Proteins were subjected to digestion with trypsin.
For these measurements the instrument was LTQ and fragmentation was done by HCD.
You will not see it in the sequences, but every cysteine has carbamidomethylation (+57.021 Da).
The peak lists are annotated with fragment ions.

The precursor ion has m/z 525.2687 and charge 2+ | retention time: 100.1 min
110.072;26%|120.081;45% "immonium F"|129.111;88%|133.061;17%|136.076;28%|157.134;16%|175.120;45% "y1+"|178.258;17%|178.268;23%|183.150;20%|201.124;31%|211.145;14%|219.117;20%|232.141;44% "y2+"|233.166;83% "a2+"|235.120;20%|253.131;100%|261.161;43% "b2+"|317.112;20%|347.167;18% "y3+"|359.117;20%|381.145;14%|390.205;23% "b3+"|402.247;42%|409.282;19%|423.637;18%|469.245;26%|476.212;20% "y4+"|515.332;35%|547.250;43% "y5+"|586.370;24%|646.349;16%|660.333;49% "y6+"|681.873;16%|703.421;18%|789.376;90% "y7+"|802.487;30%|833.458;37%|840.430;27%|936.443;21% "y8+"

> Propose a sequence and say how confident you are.
LFELAEN[Deamidated]GR
Posterior probability: 0.99

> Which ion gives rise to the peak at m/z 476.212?
m/z 476.212 is y4+: the last 4 residues (ENGR), charge 1+.

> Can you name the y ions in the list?
y1, y2, y3, y4, y5, y6, y7 and y8.

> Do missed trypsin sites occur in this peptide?
None present.

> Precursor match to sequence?
The calculated m/z comes out at 525.2667, for an error of +3.7 ppm.